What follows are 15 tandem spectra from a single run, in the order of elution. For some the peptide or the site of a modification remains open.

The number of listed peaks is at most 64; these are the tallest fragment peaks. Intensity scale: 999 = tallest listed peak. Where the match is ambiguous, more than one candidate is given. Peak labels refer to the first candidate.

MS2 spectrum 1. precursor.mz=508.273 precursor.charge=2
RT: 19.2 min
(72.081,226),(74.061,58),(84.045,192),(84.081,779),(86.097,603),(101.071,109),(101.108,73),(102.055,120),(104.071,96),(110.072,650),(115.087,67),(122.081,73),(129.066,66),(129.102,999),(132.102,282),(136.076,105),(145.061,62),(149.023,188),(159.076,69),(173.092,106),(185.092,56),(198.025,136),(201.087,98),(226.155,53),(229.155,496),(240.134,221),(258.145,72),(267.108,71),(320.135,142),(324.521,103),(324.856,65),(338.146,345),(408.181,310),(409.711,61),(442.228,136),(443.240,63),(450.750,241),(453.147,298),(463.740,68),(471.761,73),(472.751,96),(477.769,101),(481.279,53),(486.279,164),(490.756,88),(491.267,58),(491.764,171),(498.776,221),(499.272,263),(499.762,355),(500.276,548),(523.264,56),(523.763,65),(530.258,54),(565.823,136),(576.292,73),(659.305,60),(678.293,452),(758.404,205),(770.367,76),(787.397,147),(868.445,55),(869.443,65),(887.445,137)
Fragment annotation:
84.045,immonium E-H2O
84.081,immonium K-NH3
86.097,immonium L/I
101.071,immonium Q
101.108,a_1
102.055,immonium E
132.102,y_1
229.155,y_2
240.134,b_2-H2O
258.145,b_2
499.272,prec-H2O++
499.762,prec-NH3++
758.404,y_7
770.367,b_7-NH3
787.397,b_7
869.443,y_8-H2O
887.445,y_8
Interpretation: KESAKDQPL (0.99)
Cleavages seen: 4 of 8
From protein: A-kinase anchor protein 11 (AKAP11, Q9UKA4)

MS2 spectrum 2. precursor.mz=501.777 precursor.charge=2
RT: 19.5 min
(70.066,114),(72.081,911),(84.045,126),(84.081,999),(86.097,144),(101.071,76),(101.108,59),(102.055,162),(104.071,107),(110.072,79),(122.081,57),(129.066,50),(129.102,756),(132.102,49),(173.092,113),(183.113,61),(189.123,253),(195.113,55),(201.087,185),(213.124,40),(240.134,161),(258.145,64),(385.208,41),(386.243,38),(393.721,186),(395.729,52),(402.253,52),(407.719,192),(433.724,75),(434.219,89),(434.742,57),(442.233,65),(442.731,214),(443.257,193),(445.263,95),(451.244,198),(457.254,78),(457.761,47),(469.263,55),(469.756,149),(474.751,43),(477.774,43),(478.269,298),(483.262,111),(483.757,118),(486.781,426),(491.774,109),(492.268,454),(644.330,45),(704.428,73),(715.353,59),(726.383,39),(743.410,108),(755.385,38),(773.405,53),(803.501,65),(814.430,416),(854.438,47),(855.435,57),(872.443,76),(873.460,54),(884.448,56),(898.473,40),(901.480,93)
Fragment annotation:
72.081,immonium V
84.045,immonium E-H2O
84.081,immonium K-NH3
101.108,a_1
102.055,immonium E
189.123,y_2
240.134,b_2-H2O
258.145,b_2
386.243,b_3
407.719,b_7++
457.254,b_8++
644.330,b_5
814.430,b_7
Interpretation: KEKEEAVVA (0.99)
Cleavages seen: 5 of 8
From protein: RNA-binding protein 42 (RBM42, Q9BTD8)

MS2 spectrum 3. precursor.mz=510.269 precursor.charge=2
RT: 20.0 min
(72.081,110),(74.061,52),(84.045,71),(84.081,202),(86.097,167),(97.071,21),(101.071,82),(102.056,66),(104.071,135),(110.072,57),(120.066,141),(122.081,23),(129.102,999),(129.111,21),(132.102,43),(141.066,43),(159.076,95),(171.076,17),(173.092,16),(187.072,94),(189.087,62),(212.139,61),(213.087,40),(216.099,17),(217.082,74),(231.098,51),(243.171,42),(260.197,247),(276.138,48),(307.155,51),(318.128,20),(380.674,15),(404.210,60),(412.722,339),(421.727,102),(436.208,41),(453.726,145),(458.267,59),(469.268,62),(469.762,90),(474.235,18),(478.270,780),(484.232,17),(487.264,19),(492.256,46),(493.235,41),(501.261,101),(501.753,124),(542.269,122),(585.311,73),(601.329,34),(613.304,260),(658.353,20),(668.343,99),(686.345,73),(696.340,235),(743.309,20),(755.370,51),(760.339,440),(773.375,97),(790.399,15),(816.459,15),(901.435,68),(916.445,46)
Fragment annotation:
84.045,immonium E-H2O
84.081,immonium K-NH3
86.097,immonium L/I
102.056,immonium E
129.111,a_1
132.102,y_1
243.171,y_2-NH3
260.197,y_2
307.155,b_6++
380.674,b_7++
436.208,b_8-NH3++
478.270,y_4
501.261,prec-H2O++
501.753,prec-NH3++
542.269,b_5
585.311,a_6
613.304,b_6
696.340,b_7-CH4SO
743.309,b_7-NH3
760.339,b_7
Interpretation: REAANAM[+15.9949]KL (0.99)
Cleavages seen: 4 of 8
From protein: Long-chain-fatty-acid--CoA ligase 4 (ACSL4, O60488)

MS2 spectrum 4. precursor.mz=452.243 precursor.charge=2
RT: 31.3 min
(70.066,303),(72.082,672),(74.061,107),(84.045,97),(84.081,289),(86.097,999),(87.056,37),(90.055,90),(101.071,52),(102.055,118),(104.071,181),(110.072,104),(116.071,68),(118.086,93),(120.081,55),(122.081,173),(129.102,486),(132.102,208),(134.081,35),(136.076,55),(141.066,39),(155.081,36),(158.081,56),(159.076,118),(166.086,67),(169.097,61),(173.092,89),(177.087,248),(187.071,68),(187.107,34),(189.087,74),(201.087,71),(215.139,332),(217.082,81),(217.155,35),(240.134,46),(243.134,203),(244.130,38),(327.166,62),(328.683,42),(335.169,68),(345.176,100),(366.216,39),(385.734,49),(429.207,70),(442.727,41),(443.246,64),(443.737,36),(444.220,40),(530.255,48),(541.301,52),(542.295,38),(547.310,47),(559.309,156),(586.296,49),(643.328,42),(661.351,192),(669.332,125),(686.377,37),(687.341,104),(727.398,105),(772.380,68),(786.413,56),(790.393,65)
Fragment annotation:
70.066,immonium P
74.061,immonium T
84.081,immonium K-NH3
86.097,immonium L/I
90.055,y_1
159.076,y_2-H2O
177.087,y_2
244.130,b_2
327.166,b_3-H2O
328.683,b_6++
345.176,b_3
443.737,prec-NH3++
541.301,b_5-H2O
559.309,b_5
727.398,b_7
Interpretation: KDTTLPASA (0.99)
Cleavages seen: 6 of 8
From protein: Hyaluronan mediated motility receptor (HMMR, O75330)

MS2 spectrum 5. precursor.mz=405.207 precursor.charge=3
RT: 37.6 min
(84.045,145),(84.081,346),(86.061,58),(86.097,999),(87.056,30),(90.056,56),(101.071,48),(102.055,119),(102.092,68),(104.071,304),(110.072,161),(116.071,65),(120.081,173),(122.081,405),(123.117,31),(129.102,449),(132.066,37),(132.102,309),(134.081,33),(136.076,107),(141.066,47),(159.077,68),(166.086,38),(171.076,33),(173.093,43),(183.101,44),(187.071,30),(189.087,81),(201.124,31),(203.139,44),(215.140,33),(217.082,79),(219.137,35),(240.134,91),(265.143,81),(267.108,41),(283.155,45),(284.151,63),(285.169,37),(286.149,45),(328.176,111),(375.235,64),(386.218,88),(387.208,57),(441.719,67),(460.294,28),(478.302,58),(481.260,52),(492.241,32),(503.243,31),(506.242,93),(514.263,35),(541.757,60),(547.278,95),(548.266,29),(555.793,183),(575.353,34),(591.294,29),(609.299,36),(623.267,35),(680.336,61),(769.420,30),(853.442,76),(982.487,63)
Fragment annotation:
84.045,immonium E-H2O
84.081,immonium K-NH3
86.097,immonium L/I
102.055,immonium E
110.072,immonium H
132.102,y_1
173.093,b_3++
189.087,a_2
203.139,y_2
217.082,b_2
441.719,b_8++
503.243,b_5
506.242,b_9++
541.757,b_10++
Interpretation: SEKASIEHEAL (0.99)
Cleavages seen: 6 of 10
From protein: Centromere protein F (CENPF, P49454)

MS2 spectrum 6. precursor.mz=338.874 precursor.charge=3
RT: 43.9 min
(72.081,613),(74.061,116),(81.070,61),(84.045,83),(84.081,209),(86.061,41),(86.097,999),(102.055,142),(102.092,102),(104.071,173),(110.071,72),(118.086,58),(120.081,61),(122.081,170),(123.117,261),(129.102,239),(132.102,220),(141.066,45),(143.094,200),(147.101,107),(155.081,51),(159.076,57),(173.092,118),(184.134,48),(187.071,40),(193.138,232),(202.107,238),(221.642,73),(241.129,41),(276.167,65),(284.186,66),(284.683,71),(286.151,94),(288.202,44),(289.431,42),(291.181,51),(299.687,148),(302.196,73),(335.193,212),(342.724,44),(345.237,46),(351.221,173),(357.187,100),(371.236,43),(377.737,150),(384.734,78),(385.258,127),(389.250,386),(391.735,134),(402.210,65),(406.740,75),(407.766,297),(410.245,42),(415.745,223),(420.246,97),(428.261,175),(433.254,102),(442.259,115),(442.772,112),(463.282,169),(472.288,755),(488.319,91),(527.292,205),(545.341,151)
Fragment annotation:
72.081,immonium V
74.061,immonium T
84.045,immonium E-H2O
86.097,immonium L/I
102.055,immonium E
132.102,y_1
173.092,a_2
286.151,int. ER
288.202,y_2
357.187,b_3
371.236,y_3-H2O
389.250,y_3
407.766,y_7++
433.254,b_8-H2O++
442.259,b_8++
463.282,y_8-H2O++
472.288,y_8++
488.319,y_4
527.292,b_5
545.341,y_5
Interpretation: AERLGVTRL (0.98)
Cleavages seen: 8 of 8
From protein: Microtubule-actin cross-linking factor 1, isoforms 1/2/3/4/5 (MACF1, Q9UPN3)

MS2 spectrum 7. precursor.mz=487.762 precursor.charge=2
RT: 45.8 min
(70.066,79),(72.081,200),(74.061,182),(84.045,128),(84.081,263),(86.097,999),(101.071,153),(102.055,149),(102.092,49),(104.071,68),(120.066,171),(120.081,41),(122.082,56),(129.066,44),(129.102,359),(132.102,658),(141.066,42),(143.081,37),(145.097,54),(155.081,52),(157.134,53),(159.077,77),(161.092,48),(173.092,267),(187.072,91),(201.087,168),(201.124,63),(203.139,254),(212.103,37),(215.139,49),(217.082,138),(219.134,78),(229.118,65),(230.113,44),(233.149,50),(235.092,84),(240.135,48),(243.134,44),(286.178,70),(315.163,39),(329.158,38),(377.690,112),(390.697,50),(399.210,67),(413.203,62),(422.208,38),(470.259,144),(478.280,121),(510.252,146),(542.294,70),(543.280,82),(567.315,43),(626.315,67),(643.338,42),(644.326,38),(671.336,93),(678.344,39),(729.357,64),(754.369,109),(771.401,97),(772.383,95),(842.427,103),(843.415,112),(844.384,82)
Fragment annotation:
74.061,immonium T
84.045,immonium E-H2O
84.081,immonium K-NH3
86.097,immonium L/I
101.071,immonium Q
102.055,immonium E
132.102,y_1
159.077,a_2
187.072,b_2
203.139,y_2
286.178,y_3-H2O
315.163,b_3
377.690,b_7-H2O++
543.280,b_5
643.338,a_6
671.336,b_6
754.369,b_7-H2O
772.383,b_7
843.415,b_8
Interpretation: GEKDIQTAL (0.99)
Cleavages seen: 6 of 8

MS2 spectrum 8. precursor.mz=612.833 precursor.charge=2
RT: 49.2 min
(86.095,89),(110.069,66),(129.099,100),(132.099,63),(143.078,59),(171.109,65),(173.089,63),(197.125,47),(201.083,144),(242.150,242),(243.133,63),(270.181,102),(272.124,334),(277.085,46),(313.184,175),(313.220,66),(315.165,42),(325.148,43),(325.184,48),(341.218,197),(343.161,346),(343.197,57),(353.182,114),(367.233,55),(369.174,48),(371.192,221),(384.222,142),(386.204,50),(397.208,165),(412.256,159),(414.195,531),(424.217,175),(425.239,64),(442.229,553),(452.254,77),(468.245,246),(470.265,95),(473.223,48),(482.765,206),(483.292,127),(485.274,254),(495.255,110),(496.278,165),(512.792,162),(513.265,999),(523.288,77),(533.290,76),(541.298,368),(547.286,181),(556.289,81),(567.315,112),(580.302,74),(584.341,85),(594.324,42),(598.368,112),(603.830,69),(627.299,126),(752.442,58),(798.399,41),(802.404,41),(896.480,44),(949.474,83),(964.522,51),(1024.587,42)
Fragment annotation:
86.095,immonium L/I
243.133,y_2-H2O
473.223,y_4
482.765,b_9++
512.792,y_9++
547.286,b_10++
598.368,b_5
603.830,prec-H2O++
627.299,y_6
752.442,b_7
896.480,y_8
964.522,b_9
1024.587,y_9
Interpretation: AEKRLPGPDEL (0.99)
Cleavages seen: 6 of 10
From protein: UPF0690 protein C1orf52 (C1orf52, Q8N6N3)

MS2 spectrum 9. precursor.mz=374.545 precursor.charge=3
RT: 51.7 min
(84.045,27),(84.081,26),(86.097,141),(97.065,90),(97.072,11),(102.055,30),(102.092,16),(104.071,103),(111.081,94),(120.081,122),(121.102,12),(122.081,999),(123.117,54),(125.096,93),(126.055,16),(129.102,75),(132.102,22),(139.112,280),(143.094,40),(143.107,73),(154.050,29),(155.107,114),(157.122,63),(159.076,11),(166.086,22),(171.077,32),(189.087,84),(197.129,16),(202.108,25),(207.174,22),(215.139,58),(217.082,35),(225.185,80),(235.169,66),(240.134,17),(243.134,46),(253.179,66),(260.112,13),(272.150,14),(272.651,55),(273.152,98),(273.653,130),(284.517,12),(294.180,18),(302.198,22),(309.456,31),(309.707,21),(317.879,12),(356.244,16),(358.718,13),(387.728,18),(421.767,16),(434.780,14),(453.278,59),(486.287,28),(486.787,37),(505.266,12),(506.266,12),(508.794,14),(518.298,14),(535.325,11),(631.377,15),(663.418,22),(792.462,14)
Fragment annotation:
84.045,immonium E-H2O
84.081,immonium K-NH3
86.097,immonium L/I
102.055,immonium E
120.081,immonium F
166.086,y_1
189.087,a_2
217.082,b_2
294.180,y_2
387.728,y_6-H2O++
453.278,y_7++
508.794,y_8-H2O++
518.298,y_4-NH3
535.325,y_4
663.418,y_5
792.462,y_6
Interpretation: SELEKIQKF (0.90)
Cleavages seen: 6 of 8
From protein: Uncharacterized protein C5orf34 (C5orf34, Q96MH7)

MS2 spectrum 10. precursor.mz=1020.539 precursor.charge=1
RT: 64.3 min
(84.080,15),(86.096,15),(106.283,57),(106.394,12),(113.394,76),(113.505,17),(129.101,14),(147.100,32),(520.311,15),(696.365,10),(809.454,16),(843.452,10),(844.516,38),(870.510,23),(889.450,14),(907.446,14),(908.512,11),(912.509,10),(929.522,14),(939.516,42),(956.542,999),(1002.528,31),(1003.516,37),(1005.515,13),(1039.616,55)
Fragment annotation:
86.096,immonium L/I
889.450,b_7
956.542,prec-CH4SO
1002.528,prec-H2O
1003.516,prec-NH3
Interpretation: REM[+15.9949]ETLIL (0.60)

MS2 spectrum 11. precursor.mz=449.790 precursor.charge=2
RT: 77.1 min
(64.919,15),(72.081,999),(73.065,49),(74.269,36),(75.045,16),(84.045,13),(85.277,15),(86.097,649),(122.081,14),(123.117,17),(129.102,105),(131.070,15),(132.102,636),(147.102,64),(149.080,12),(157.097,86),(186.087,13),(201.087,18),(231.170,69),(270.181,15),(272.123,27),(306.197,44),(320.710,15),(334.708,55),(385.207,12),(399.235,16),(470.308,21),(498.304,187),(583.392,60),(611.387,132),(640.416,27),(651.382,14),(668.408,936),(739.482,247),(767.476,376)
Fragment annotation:
72.081,immonium V
84.045,immonium E-H2O
86.097,immonium L/I
129.102,int. GV-CO
132.102,y_1
157.097,int. GV
231.170,y_2
270.181,y_3-H2O
306.197,b_5++
334.708,b_6++
399.235,b_3
470.308,a_4
498.304,b_4
583.392,a_5
611.387,b_5
640.416,a_6
651.382,b_6-NH3
668.408,b_6
739.482,a_7
767.476,b_7
Interpretation: REIVIGVL (0.95)
Cleavages seen: 5 of 7
From protein: Max-like protein X (MLX, Q9UH92)

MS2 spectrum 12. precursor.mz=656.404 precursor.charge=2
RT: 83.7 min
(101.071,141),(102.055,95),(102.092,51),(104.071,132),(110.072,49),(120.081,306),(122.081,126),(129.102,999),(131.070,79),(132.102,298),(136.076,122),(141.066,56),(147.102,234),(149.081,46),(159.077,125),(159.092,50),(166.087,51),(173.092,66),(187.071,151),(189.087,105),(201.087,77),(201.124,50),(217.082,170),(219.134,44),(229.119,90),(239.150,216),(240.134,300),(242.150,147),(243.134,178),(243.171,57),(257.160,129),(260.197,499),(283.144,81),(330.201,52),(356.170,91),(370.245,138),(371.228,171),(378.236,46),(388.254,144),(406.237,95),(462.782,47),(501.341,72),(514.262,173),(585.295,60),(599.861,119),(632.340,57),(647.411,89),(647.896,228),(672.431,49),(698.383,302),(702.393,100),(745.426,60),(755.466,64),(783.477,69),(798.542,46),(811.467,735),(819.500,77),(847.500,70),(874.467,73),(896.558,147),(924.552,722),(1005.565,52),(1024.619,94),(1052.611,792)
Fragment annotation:
101.071,immonium Q
102.055,immonium E
132.102,y_1
159.077,int. DA-CO
187.071,int. DA
201.124,int. LD-CO
229.119,int. LD
242.150,int. IQ
243.134,int. EL
243.171,y_2-NH3
257.160,int. QK
260.197,y_2
370.245,y_3-H2O
371.228,y_3-NH3
388.254,y_3
406.237,b_7++
462.782,b_8++
501.341,y_4
514.262,b_4
585.295,b_5
647.896,prec-NH3++
698.383,b_6
783.477,a_7
798.542,y_7
811.467,b_7
896.558,a_8
924.552,b_8
1024.619,a_9
1052.611,b_9
Interpretation: RELDALLIQKL (0.99)
Cleavages seen: 7 of 10
From protein: Protein PRR14L (PRR14L, Q5THK1)

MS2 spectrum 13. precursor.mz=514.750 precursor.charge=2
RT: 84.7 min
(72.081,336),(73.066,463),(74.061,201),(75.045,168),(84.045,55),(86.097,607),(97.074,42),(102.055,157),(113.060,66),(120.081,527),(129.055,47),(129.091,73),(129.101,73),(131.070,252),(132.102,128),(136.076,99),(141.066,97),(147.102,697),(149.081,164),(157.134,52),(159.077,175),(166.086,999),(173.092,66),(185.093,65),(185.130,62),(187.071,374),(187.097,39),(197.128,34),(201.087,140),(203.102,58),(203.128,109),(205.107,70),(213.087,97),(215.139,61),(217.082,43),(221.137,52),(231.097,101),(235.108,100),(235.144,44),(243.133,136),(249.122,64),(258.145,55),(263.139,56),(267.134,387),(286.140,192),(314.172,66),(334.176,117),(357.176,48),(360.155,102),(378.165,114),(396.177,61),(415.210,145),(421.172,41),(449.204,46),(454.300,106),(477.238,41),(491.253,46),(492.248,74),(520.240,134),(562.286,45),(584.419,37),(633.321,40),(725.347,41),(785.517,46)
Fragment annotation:
72.081,immonium V
74.061,immonium T
84.045,immonium E-H2O
86.097,immonium L/I
102.055,immonium E
120.081,immonium F
136.076,immonium Y
157.134,int. AI-CO
159.077,a_2
166.086,y_1
185.130,int. AI
187.071,b_2
203.102,int. ET-CO
213.087,int. ET-H2O
215.139,int. IE-CO
231.097,int. ET
235.108,int. YA
235.144,int. VY-CO
243.133,int. IE
249.122,y_2-H2O
258.145,a_3
263.139,int. VY
267.134,y_2
286.140,b_3
314.172,int. AIE
334.176,int. VYA
378.165,y_3-H2O
396.177,y_3
449.204,b_4
477.238,int. YAIE
491.253,y_4-H2O
492.248,a_5
520.240,b_5
562.286,y_5-H2O
633.321,b_6
725.347,y_6-H2O
Interpretation: GEVYAIETF (0.99)
Cleavages seen: 7 of 8
From protein: Methionine aminopeptidase 2 (METAP2, P50579)

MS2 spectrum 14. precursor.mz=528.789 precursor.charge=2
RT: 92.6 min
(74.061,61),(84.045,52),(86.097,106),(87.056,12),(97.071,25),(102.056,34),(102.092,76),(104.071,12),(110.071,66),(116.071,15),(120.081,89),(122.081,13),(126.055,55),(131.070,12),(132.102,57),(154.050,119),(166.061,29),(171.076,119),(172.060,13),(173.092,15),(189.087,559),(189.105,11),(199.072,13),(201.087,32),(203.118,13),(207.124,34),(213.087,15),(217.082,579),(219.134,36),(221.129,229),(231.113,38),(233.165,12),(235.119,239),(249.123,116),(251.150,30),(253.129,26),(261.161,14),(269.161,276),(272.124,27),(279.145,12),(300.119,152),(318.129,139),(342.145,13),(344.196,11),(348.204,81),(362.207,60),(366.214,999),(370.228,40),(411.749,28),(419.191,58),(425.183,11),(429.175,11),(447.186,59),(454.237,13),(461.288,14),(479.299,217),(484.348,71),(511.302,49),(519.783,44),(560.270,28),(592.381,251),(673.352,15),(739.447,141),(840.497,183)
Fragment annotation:
74.061,immonium T
84.045,immonium E-H2O
86.097,immonium L/I
102.056,immonium E
110.071,immonium H
120.081,immonium F
132.102,y_1
189.087,a_2
199.072,b_2-H2O
207.124,int. PH-CO
217.082,b_2
221.129,int. TF-CO
231.113,int. TF-H2O
233.165,int. FL-CO
235.119,int. PH
249.123,int. TF
251.150,y_2-H2O
261.161,int. FL
269.161,y_2
300.119,b_3-H2O
318.129,b_3
344.196,int. TFL-H2O
348.204,y_3-H2O
362.207,int. TFL
366.214,y_3
370.228,y_6++
411.749,y_7-H2O++
447.186,b_4-H2O
454.237,b_8-H2O++
461.288,y_4-H2O
479.299,y_4
519.783,prec-H2O++
560.270,b_5-H2O
592.381,y_5
673.352,b_6-H2O
739.447,y_6
840.497,y_7
Interpretation: SETFLLPHL (0.99)
Cleavages seen: 7 of 8
From protein: Nucleolar protein 11 (NOL11, Q9H8H0)

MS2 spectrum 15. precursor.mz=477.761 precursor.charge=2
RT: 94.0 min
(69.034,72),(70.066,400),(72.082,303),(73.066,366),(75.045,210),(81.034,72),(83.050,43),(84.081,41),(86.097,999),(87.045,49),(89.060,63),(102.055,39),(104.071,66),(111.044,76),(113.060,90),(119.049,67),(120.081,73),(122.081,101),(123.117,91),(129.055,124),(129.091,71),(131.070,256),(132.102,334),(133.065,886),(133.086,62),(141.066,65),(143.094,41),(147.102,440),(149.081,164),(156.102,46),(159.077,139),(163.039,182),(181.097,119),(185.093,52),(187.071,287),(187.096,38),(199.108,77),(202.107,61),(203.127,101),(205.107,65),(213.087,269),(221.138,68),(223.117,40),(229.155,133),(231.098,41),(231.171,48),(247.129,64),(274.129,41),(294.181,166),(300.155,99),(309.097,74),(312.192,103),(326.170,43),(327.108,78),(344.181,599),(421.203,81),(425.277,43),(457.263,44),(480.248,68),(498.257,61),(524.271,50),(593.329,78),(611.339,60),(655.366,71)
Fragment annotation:
70.066,immonium P
86.097,immonium L/I
102.055,immonium E
132.102,y_1
159.077,a_2
187.071,b_2
247.129,y_2
294.181,int. LPT-H2O
300.155,b_3
312.192,int. LPT
326.170,y_3-H2O
344.181,y_3
425.277,int. LPTI
457.263,y_4
480.248,b_5-H2O
498.257,b_5
524.271,int. PTIPD
593.329,b_6-H2O
611.339,b_6
655.366,y_6
Interpretation: GELPTIPDL (0.99)
Cleavages seen: 6 of 8
From protein: Ras GTPase-activating-like protein IQGAP3 (IQGAP3, Q86VI3)

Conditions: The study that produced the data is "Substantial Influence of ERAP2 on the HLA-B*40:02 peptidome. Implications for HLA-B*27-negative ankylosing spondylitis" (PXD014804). The sample comes from Homo sapiens. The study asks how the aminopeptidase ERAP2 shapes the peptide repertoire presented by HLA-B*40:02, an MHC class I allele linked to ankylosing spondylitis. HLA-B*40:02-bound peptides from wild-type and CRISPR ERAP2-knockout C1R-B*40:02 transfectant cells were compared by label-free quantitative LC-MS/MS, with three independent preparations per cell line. HLA class I peptides immunopurified from 1x10^9 cells with W6/32 antibody, eluted with 1% TFA, 5 kDa filtered; Reprosil C18-Aqua capillary column, 180 min 7-40% acetonitrile gradient, Q Exactive Plus data-dependent MS/MS. Conditions of this sample: strain: HMy2.C1R transfected with HLA-B*40:02; material: B lymphoblastoid cells; extract: HLA class I-bound peptides (W6/32 immunoaffinity, acid elution). Enzyme: none (no digestion step). Fragmentation | HCD.